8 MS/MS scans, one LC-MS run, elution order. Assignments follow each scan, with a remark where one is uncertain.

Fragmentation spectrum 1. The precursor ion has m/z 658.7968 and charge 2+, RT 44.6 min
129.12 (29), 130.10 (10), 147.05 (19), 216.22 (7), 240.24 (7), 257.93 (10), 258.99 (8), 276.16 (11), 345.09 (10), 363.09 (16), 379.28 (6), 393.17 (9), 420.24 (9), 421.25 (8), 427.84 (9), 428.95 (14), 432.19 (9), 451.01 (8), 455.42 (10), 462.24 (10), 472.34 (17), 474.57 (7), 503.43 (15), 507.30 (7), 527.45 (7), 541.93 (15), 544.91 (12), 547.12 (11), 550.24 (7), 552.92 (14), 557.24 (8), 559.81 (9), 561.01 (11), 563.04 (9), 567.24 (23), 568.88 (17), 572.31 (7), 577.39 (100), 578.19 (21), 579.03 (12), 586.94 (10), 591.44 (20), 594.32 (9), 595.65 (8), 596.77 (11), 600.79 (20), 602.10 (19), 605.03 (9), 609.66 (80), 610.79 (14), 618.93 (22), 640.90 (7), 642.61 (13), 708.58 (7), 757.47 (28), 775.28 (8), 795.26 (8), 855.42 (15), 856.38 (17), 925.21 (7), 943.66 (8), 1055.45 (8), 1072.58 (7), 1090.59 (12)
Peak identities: 129.12 y1-H2O; 147.05 y1; 276.16 y2; 345.09 y3-H2O; 363.09 y3; 379.28 b7-H3PO4++; 428.95 b8-H3PO4++; 462.24 y4; 507.30 b4-NH3; 527.45 b5-H3PO4; 577.39 y5; 578.19 y5 isotope; 609.66 precursor-H3PO4++; 757.47 b7-H3PO4; 775.28 y7-H2O; 855.42 b7; 856.38 b8-H3PO4; 1072.58 b10-H3PO4
Best candidate: ISRS[+79.9663]TDDVSEK - tentative; alternatively ISRST[+79.9663]DDVSEK - doubtful; alternatively IS[+79.9663]RSTDDVSEK - doubtful
Positional isomers that this scan does not fully resolve.

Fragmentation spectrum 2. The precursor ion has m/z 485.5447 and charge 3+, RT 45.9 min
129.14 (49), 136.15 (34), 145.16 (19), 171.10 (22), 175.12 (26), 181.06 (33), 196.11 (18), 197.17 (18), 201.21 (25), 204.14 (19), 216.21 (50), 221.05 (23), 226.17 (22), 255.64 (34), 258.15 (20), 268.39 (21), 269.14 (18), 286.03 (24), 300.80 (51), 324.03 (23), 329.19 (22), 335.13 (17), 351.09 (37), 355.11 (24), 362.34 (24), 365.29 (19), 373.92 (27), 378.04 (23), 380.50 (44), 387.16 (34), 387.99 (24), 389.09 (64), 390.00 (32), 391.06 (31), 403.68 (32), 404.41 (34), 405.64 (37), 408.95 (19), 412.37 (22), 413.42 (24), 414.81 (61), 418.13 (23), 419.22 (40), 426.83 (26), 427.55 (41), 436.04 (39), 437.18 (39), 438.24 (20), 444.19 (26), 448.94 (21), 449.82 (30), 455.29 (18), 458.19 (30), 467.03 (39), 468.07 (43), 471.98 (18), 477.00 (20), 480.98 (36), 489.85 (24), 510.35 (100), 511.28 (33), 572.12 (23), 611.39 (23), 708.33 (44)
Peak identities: 136.15 Imm-Y; 175.12 y1; 216.21 b2; 351.09 a3; 365.29 b7-H2O++; 373.92 b8-H3PO4++ or b7++; 413.42 y3; 418.13 b4-H2O or y8-H3PO4++; 436.04 b4; 467.03 y8++; 489.85 y10-H3PO4++; 510.35 y4 or y9++; 611.39 y5; 708.33 y6
Best candidate: SQYGSGS[+79.9663]PTPTHR - fairly confident

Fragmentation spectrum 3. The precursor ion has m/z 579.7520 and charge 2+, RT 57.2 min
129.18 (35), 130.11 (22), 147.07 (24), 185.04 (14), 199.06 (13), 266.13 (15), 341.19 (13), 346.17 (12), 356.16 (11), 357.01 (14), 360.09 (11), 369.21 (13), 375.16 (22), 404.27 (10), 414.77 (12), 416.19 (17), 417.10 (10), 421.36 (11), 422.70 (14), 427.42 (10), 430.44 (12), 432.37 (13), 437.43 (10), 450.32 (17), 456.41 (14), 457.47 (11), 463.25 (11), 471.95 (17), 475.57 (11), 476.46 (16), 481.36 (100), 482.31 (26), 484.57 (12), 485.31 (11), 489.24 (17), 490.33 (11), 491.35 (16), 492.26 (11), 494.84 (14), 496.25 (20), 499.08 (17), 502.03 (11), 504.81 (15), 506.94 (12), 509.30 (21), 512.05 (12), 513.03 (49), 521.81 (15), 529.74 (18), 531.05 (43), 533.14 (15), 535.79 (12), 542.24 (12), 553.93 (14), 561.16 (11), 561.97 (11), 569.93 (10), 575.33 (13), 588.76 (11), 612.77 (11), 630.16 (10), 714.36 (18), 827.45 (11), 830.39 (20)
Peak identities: 129.18 y1-H2O; 147.07 y1; 199.06 b2-NH3; 375.16 y3; 416.19 b4; 531.05 precursor-H3PO4++; 542.24 y4; 830.39 y7
Best candidate: QSLSNSS[+79.9663]PMK - fairly confident

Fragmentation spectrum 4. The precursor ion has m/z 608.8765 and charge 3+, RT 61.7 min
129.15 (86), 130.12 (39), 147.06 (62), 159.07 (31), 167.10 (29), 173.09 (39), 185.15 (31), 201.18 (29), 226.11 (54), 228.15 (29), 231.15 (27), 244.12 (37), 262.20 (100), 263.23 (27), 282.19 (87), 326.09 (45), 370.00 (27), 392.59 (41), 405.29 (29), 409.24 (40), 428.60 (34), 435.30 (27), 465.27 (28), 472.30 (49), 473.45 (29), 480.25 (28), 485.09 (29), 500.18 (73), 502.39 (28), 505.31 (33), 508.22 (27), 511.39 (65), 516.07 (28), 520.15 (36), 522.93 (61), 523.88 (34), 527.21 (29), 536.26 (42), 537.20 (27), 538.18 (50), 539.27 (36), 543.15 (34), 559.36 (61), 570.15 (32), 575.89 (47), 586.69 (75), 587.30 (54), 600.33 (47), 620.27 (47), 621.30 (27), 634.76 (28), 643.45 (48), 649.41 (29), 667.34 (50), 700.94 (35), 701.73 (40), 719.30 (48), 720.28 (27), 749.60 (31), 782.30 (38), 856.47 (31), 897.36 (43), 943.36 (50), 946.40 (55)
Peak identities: 129.15 y1-H2O; 147.06 y1; 244.12 b2; 262.20 y2; 409.24 y3; 485.09 b5-H3PO4; 538.18 y4; 600.33 b6-H3PO4; 649.41 y5-H2O; 667.34 y5; 782.30 y6; 897.36 y7
Best candidate: DKGS[+79.9663]DDDDDDEEFDK - confident

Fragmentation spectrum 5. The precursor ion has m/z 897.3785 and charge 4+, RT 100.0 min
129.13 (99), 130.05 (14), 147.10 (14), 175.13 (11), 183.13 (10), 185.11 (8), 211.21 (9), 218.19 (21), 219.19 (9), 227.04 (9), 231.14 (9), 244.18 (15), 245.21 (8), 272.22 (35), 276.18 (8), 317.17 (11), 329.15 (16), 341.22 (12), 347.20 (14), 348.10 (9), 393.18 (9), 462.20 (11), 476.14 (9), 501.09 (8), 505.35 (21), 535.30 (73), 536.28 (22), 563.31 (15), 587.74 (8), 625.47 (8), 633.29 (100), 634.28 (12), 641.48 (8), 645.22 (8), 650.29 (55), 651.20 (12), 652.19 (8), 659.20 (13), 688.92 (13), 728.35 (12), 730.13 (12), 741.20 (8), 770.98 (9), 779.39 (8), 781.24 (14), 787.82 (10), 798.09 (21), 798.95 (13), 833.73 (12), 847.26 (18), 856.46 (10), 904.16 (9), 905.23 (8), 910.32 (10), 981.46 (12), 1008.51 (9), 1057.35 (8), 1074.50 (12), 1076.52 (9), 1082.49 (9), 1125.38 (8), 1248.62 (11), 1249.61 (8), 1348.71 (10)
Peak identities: 129.13 y1-H2O; 147.10 y1; 218.19 y2; 329.15 b3-H2O or y3-H2O; 347.20 y3 or b3; 462.20 y4; 563.31 y5 or y10++; 633.29 y6-NH3; 634.28 y6-NH3 isotope; 650.29 y6; 651.20 y6 isotope; 781.24 y7; 798.09 b14++; 847.26 b15++; 904.16 b16++; 1057.35 b10-NH3; 1074.50 b10; 1125.38 y10
Best candidate: AFKPLESDADKYNDVIEDES[+79.9663]DDDNMSTDEAK - leaning

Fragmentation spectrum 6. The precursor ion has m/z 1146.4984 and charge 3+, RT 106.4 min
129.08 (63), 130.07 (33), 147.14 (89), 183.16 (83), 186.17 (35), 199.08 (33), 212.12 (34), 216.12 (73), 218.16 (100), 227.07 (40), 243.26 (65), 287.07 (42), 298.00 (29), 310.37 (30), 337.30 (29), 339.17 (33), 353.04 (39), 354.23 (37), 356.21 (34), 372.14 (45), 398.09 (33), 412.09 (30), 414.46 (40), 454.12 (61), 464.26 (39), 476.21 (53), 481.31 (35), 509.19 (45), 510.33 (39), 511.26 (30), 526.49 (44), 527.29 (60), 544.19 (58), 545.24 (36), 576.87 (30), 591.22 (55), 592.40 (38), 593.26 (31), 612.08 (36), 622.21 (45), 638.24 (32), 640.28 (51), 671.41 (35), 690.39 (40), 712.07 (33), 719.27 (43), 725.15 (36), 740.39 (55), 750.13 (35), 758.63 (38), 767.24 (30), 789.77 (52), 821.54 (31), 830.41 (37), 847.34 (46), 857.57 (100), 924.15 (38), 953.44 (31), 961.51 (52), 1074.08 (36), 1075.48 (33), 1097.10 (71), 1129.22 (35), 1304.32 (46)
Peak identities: 129.08 y1-H2O; 147.14 y1; 216.12 b2; 218.16 y2; 287.07 b3; 398.09 b4-H2O; 476.21 y4; 544.19 b6; 591.22 y5; 719.27 y6; 847.34 y7; 857.57 y15++; 961.51 y8; 1075.48 y9
Best candidate: TNAEGAIIVEEES[+79.9663]DGEPLQDGQNNQQDEEAK - fairly confident

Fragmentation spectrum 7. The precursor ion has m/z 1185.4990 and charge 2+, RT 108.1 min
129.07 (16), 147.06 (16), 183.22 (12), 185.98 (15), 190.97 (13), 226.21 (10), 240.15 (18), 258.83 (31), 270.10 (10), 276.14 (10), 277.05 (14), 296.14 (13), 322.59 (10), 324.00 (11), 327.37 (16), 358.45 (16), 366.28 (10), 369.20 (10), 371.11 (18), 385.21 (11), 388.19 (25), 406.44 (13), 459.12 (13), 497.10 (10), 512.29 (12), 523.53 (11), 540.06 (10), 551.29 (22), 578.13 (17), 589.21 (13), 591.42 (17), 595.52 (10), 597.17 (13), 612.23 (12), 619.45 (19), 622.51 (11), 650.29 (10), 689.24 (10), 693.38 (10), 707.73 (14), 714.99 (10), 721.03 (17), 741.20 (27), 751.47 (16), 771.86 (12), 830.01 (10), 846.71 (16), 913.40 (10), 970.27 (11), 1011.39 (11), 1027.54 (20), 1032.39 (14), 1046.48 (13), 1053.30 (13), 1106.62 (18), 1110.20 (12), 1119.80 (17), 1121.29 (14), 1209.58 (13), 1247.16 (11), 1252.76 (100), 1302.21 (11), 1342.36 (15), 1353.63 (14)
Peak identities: 258.83 b2-H2O; 277.05 b2; 388.19 b3-H2O; 551.29 b4-H2O; 578.13 y4; 612.23 a5; 741.20 y5; 970.27 y7; 1027.54 y8; 1252.76 y10; 1353.63 y11
Best candidate: EM[+15.9949]EYALS[+79.9663]PTPQGNDYQQFR - fairly confident; alternatively EM[+15.9949]EYALSPT[+79.9663]PQGNDYQQFR - doubtful
Positional isomers that this scan does not fully resolve.

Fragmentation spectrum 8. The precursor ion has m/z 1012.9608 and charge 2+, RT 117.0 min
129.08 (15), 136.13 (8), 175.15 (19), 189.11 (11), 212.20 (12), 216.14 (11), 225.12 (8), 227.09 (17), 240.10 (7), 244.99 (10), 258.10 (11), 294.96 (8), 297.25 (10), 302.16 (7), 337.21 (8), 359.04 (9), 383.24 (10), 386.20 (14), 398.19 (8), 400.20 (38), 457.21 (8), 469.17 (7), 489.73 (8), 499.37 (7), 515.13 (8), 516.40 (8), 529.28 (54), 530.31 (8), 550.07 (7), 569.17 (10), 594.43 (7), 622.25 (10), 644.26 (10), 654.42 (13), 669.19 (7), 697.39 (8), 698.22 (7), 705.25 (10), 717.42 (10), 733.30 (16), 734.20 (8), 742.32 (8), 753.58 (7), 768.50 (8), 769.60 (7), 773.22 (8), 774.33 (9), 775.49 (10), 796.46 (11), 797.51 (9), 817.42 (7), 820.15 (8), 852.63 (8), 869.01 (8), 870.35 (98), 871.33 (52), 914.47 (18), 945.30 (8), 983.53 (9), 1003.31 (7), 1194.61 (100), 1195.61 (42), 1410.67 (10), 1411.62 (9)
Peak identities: 175.15 y1; 189.11 b2; 258.10 b3-H2O; 383.24 y3-NH3; 386.20 b4-H2O; 400.20 y3; 499.37 b5-H2O; 529.28 y4; 530.31 y4 isotope; 644.26 y5; 733.30 b7-H3PO4; 734.20 b7-H3PO4 isotope; 773.22 y6; 870.35 y7; 871.33 y7 isotope; 983.53 y8; 1194.61 y10; 1195.61 y10 isotope; 1410.67 y12-H3PO4; 1411.62 y12-H3PO4 isotope
Best candidate: TSSQLS[+79.9663]FPNIPEDEPQR - tentative; alternatively TSS[+79.9663]QLSFPNIPEDEPQR - tentative
Positional isomers that this scan does not fully resolve.

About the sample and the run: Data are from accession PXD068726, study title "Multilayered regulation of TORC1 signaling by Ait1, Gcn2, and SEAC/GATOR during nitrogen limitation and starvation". The sample under study is from Saccharomyces cerevisiae. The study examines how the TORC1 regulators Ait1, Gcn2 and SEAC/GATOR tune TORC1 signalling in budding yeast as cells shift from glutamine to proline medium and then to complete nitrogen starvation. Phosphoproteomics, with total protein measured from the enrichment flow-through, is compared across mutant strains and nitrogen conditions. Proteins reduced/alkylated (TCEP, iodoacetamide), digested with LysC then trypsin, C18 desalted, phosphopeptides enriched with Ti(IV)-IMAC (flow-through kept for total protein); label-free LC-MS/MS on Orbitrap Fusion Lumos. The peptides come from proteins digested with trypsin. Acquired on Orbitrap Fusion Lumos. Expect fragment mass errors of up to 0.5 m/z.